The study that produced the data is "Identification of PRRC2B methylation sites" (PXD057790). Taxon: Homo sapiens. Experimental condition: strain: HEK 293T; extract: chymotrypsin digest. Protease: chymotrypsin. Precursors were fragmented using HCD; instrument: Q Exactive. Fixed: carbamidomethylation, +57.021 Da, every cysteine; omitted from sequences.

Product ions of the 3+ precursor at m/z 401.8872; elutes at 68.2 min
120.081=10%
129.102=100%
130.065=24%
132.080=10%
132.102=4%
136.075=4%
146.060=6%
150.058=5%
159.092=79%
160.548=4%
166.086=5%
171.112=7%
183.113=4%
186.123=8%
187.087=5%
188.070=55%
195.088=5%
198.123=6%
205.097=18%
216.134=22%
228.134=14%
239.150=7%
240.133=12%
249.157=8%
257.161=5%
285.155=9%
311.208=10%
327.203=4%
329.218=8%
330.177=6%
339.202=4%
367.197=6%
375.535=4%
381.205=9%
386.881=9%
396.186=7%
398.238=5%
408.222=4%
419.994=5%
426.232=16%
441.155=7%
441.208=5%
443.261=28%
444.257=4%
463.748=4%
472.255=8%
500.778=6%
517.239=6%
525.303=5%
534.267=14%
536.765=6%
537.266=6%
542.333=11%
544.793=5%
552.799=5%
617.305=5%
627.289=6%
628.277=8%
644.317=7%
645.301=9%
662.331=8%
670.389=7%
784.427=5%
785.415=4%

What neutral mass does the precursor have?
Mass (neutral) 1202.640 Da, computed as (m/z − 1.00728) × 3.

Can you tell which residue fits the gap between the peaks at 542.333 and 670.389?
Gap: 128.056 | Match: glutamine (Q) | Residue mass: 128.059

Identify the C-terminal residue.
Tryptophan, symbol W.

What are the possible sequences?
SKLNVQKSNW [confident, 99%]

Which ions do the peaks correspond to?
159.092 = imm(W), 187.087 = y1-H2O, 198.123 = b2-H2O, 205.097 = y1, 216.134 = b2, 311.208 = b3-H2O, 327.203 = int. LNV, 329.218 = b3, 330.177 = y8³⁺, 426.232 = b4-NH3, 443.261 = b4, 517.239 = y4-NH3, 525.303 = b5-NH3, 534.267 = y4, 542.333 = b5, 644.317 = y5-H2O, 645.301 = y5-NH3, 662.331 = y5, 670.389 = b6